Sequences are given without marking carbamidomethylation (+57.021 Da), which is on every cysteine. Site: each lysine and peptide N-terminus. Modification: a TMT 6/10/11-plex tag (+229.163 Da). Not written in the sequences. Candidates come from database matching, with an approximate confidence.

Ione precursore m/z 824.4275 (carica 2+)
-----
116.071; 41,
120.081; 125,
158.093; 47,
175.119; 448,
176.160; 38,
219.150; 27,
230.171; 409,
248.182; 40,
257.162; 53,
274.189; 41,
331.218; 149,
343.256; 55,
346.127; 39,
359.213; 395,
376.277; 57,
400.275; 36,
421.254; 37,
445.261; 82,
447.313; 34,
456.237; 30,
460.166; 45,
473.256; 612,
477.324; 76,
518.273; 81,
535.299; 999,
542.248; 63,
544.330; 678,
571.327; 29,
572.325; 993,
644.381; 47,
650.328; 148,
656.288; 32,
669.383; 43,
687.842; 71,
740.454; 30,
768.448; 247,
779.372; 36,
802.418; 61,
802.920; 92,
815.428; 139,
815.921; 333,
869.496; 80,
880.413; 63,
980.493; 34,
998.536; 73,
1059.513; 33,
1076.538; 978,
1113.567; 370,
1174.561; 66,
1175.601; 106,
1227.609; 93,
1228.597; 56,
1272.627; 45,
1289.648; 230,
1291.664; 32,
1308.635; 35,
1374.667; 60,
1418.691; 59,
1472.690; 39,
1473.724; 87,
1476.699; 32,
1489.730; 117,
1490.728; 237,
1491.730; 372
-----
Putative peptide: ENVPVTEDNFVR
Match probability: 0.99
Runners-up: none in contention
Backbone bonds with an ion: 11 of 11
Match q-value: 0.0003
Precursor neutral mass: 1646.840 Da
Order taken from the database: none
Peaks accounted for: 535.299 (y4), 572.325 (b3), 1076.538 (y9), 544.330 (a3), 473.256 (b2), 175.119 (y1), 230.171 (whole tag), 359.213 (b1), 1113.567 (b8), 815.921 (prec-NH3++), 768.448 (b5), 1289.648 (y11), 331.218 (a1), 650.328 (y5), 815.428 (prec-H2O++), 120.081 (imm(F)), 1175.601 (y10), 1227.609 (b9), 1473.724 (b11), 445.261 (a2), 518.273 (y4-NH3), 869.496 (b6), 998.536 (b7), 880.413 (y7), 542.248 (int. PVTED), 1374.667 (b10), 257.162 (y2-NH3), 158.093 (y1-NH3), 1272.627 (y11-NH3), 460.166 (int. TEDN), 669.383 (b4), 274.189 (y2), 346.127 (int. TED), 421.254 (y3), 779.372 (y6), 1059.513 (y9-NH3), 656.288 (int. PVTEDN), 456.237 (b2-NH3), 740.454 (a5)

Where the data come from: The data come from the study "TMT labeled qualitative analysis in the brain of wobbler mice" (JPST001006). organism=Mus musculus. Brain proteins digested, TMT-labelled, pooled, high-pH reversed-phase fractionated; LC-MS/MS on Q Exactive. Sample details: material: brain; tmt mix: wobbler and wild type; fraction: 12. Peptides were produced with trypsin as the protease. For these measurements the instrument was Q Exactive.